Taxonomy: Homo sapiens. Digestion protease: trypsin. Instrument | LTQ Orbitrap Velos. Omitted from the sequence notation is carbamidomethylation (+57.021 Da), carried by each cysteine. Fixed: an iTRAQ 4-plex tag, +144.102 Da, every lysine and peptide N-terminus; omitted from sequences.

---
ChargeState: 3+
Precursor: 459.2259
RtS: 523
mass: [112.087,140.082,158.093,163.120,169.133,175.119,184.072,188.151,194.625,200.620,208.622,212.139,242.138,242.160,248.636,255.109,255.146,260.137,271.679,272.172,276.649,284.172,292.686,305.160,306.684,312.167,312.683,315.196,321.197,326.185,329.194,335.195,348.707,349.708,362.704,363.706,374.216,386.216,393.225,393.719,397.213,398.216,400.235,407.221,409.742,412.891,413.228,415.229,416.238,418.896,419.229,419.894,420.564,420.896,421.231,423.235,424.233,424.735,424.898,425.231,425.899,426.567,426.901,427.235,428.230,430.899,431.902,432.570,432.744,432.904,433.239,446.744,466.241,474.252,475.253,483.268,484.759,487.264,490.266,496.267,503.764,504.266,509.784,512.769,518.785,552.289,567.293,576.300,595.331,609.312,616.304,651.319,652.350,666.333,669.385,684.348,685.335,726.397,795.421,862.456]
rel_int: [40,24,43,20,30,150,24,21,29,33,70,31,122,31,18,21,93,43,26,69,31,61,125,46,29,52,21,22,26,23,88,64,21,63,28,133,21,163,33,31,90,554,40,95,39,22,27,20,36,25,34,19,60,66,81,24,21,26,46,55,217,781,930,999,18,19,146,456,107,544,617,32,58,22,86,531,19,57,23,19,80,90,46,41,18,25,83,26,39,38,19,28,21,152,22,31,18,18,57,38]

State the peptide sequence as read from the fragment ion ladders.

The neutral mass calculated from the precursor m/z 459.2259 and charge 3+ is 1374.656 Da.

y series | from C-terminus | start H2O + H+ (19.018):
y1 175.119: +156.101 = R
y2 272.172: +97.053 = P
y3 329.194: +57.022 = G
y4 386.216: +57.022 = G
y5 483.268: +97.052 = P
Interval from the last y ion to the full peptide (MH+): 892.40 = unidentified residues

Start at 1.007 (a proton) and follow the b series from the N-terminus:
b1 260.137: +259.130 = D with the terminal +144.10
b2 416.238: +156.101 = R
b? 669.385: +253.147 = a gap consistent with P + R
b? 726.397: +57.012 = G

Joining the ladders at b 726.397 and y 483.268: 167.01 = S(+79.97)

What the steps support is DR[253.147 Da]GS(+79.97)PGGPR; they leave the rest open.

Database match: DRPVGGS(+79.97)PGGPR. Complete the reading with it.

The gap of 253.147 is PVG, calculated 253.143.
Peptide mass: 1374.653 Da (calculated).

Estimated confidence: 0.99
Interpreted peaks:
427.235 → p-H3PO4^3+2i
426.901 → p-H3PO4^3+i
426.567 → p-H3PO4^3
483.268 → y5
386.216 → y4
666.333 → y8-H3PO4
175.119 → y1
363.706 → b6^2
242.138 → y5^2
255.146 → y2-NH3
504.266 → b10-H3PO4^2+i
329.194 → y3
475.253 → b9-H3PO4^2
503.764 → b10-H3PO4^2
208.622 → b2^2
272.172 → y2
335.195 → b5^2
466.241 → y5-NH3
795.421 → b7-H3PO4
312.167 → y3-NH3
305.160 → y7-H3PO4^2
509.784 → y11-H3PO4^2
260.137 → b1
158.093 → y1-NH3
112.087 → Imm-R-NH3
595.331 → b4-NH3
862.456 → y10-H3PO4
609.312 → y7-H3PO4
416.238 → b2
446.744 → b8-H3PO4^2
276.649 → y6-H3PO4^2
306.684 → b4^2
552.289 → y6-H3PO4
326.185 → b5-H2O^2
669.385 → b5
652.350 → b5-NH3
496.267 → b3-NH3
726.397 → b6
248.636 → b3-NH3^2